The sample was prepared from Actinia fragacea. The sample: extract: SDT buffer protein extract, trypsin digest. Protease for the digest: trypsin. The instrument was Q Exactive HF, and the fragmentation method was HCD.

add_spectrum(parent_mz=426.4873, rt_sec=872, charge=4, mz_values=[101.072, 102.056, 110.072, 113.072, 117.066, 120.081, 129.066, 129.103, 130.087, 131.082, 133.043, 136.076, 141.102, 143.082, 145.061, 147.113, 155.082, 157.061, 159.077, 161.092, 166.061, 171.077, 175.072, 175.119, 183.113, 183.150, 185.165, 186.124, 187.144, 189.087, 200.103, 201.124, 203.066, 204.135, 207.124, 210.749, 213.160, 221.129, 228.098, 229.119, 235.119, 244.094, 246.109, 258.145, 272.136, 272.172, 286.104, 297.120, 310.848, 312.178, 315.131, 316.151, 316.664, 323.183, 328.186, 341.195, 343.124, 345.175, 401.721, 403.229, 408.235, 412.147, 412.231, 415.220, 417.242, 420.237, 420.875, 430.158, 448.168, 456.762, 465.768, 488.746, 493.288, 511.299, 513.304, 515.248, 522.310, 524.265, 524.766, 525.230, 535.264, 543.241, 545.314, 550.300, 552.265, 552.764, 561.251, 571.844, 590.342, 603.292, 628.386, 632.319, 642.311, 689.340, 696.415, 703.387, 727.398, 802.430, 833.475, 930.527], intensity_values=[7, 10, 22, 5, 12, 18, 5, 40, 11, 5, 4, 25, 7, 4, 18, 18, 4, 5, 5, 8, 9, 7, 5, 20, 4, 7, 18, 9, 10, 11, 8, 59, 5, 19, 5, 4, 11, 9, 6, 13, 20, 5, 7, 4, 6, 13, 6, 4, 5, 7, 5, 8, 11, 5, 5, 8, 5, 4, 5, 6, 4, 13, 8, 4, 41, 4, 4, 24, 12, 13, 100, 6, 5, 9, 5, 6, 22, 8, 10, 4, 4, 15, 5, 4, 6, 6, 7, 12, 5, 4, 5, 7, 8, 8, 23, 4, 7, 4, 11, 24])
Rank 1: SGTSDIVLPHK(cam)VAHGK - 90%
Molecular formula: C74H123N23O23 | Theoretical neutral mass: 1701.9162 Da | Matched intensity: 66% | Backbone bonds with an ion: 13 of 15 | Observed mass: 1701.920 Da | Residues whose order the peaks leave open: S1-G2, S4-D5
Peak assignments: 110.072 imm(H) | 117.066 a2 | 129.103 y1-H2O | 130.087 y1-NH3 | 131.082 internal GT-CO | 145.061 b2 | 147.113 y1 | 159.077 internal GT | 161.092 internal TS-CO | 171.077 internal TS-H2O | 175.072 internal SD-CO | 185.165 internal IV-CO | 186.124 y2-H2O | 189.087 internal TS | 201.124 internal DI-CO | 203.066 internal SD | 204.135 y2 | 207.124 internal PH-CO | 213.160 internal IV | 228.098 b3-H2O | 229.119 internal DI | 235.119 internal PH | 246.109 b3 | 310.848 y8+++ | 315.131 b4-H2O | 316.151 internal SDI | 323.183 y3-H2O | 328.186 internal DIV | 341.195 y3 | 412.231 y4 | 415.220 internal SDIV | 417.242 y7++ | 420.237 internal PHK(cam) | 430.158 b5-H2O | 448.168 b5 | 465.768 y8++ | 493.288 internal HK(cam)VA | 511.299 y5 | 522.310 y9++ | 543.241 b6-H2O | 561.251 b6 | 571.844 y10++ | 590.342 internal PHK(cam)VA | 628.386 y11++ | 642.311 b7-H2O | 696.415 y6 | 727.398 internal PHK(cam)VAH | 833.475 y7 | 930.527 y8